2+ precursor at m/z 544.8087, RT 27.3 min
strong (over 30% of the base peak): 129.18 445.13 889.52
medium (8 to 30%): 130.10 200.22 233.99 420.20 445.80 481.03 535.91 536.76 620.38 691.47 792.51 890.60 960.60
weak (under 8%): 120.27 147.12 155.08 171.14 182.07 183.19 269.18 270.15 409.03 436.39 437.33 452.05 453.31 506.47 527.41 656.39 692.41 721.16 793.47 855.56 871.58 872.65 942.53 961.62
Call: KAPTASLWSK
Certainty: 99%
Formula: C50H81N13O14; Calculated monoisotopic mass: 1087.6026 Da; Intensity explained: 78%; Bond coverage: 8 of 9; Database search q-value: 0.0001; From protein: Probable acid stress chaperone HdeA (hdeA, A0AAX3WDN8); Protein positions: 101-110; Measured neutral mass: 1087.603 Da
Fragment assignments: 129.18 y1-H2O, 445.13 y8 2+, 889.52 y8, 960.60 y9, 890.60 y8 M+1, 792.51 y7, 200.22 b2, 535.91 precursor-H2O 2+, 420.20 y3, 481.03 y9 2+, 691.47 y6, 620.38 y5, 183.19 b2-NH3, 436.39 y8-H2O 2+, 961.62 y9 M+1, 182.07 b2-H2O, 793.47 y7 M+1, 269.18 a3, 871.58 y8-H2O, 855.56 b8, 147.12 y1

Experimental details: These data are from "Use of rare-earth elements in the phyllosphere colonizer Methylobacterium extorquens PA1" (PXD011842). Species of origin: Methylorubrum extorquens PA1. Enzyme used for proteolysis: trypsin. Tandem mass spectra were obtained on Orbitrap Fusion by means of HCD fragmentation. Low-resolution MS/MS; allow 0.5 m/z on fragment masses.